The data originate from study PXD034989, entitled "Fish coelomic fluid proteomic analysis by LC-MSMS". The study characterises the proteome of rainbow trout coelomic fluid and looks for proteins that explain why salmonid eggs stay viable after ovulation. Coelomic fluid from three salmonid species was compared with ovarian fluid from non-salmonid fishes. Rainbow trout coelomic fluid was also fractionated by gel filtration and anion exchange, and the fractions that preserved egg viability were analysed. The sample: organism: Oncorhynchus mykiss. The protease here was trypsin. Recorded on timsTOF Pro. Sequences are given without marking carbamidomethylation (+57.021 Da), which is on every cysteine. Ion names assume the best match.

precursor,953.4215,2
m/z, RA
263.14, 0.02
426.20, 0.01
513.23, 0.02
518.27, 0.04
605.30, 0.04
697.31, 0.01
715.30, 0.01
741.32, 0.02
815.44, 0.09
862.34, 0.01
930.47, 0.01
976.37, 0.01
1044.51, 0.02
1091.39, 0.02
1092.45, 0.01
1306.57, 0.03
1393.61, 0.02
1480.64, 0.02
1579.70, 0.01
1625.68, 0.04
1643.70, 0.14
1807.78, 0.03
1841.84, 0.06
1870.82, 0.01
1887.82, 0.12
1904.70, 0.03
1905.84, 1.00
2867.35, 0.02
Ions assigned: [(1905.84, "precursor"), (1643.70, "y14"), (815.44, "y7"), (518.27, "y4"), (605.30, "y5"), (1625.68, "y14-H2O"), (1306.57, "y11"), (1393.61, "y12"), (1091.39, "b9"), (263.14, "b2"), (1480.64, "y13"), (1044.51, "y9"), (513.23, "b4"), (426.20, "b3"), (930.47, "y8"), (697.31, "y12++"), (1579.70, "y14-CH4SO"), (976.37, "b8"), (715.30, "b6"), (862.34, "b7")]
Top candidate: VYYSSDM[Oxidation]NDPLSGWQK (0.99)
Calculated mass: 1904.8251 Da
Precursor error: +1.8 ppm
Precursor neutral mass: 1904.828 Da
Order not shown by the fragments: V1-Y2, P10-L11, G13-K16